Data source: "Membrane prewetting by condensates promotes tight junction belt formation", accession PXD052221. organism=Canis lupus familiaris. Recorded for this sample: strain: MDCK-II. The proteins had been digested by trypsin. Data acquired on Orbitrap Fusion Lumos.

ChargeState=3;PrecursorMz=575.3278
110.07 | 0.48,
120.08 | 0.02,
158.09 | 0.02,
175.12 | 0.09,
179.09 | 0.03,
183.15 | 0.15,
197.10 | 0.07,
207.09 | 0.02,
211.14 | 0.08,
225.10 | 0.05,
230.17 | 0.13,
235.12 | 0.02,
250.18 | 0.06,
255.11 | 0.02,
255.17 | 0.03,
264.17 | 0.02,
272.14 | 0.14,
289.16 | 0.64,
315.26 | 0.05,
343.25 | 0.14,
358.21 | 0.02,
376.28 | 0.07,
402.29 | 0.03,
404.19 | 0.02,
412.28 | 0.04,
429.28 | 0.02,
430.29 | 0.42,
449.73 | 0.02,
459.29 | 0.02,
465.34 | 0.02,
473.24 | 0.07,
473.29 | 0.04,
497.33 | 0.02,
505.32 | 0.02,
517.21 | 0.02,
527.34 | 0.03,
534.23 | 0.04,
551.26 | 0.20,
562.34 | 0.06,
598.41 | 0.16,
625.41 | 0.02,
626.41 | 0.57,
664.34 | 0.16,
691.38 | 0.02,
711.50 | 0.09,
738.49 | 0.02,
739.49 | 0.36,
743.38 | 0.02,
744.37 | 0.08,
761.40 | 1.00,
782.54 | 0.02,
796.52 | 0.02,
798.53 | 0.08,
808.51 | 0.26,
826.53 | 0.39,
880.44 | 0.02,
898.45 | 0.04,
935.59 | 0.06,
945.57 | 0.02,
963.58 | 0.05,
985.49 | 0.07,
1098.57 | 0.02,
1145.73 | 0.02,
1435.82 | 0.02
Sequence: [TMT6plex]-LSPVLSHPIFDNR, 0.99
Modifications: a TMT 6/10/11-plex tag on the N-terminus; Molecular formula: C76[13C]4H127N20[15N]O21; Calculated mass: 1722.9620 Da; Error: -0.2 ppm; Matched intensity: 92%; Source protein: RELA proto-onco, NF-kB subunit (RELA, A0A8C0N5N6); Position in protein: 175-187; Organism: Canis lupus; Measured neutral mass: 1722.962 Da; Stretches of unproven order: none
Explained peaks: 761.40 (y_6) | 289.16 (y_2) | 626.41 (b_4) | 110.07 (imm(H)) | 430.29 (b_2) | 826.53 (b_6) | 739.49 (b_5) | 808.51 (b_6-H2O) | 551.26 (y_4) | 664.34 (y_5) | 598.41 (a_4) | 183.15 (internal-PI-CO) | 343.25 (b_1) | 272.14 (y_2-NH3) | 230.17 (cleaved tag) | 711.50 (a_5) | 175.12 (y_1) | 798.53 (a_6) | 744.37 (y_6-NH3) | 211.14 (internal-PI) | 473.24 (internal-PIFD) | 197.10 (internal-SH-CO) | 985.49 (y_8) | 935.59 (a_7) | 225.10 (internal-SH) | 963.58 (b_7) | 315.26 (a_1) | 412.28 (b_2-H2O) | 898.45 (y_7) | 534.23 (y_4-NH3) | 473.29 (b_7-H2O++) | 527.34 (b_3) | 402.29 (a_2) | 880.44 (y_7-H2O) | 1098.57 (y_9) | 404.19 (y_3) | 358.21 (internal-PIF) | 235.12 (internal-HP) | 743.38 (y_6-H2O) | 120.08 (imm(F)) | 158.09 (y_1-NH3) | 449.73 (y_7++) | 207.09 (internal-SH-H2O) | 1435.82 (b_11) | 945.57 (b_7-H2O)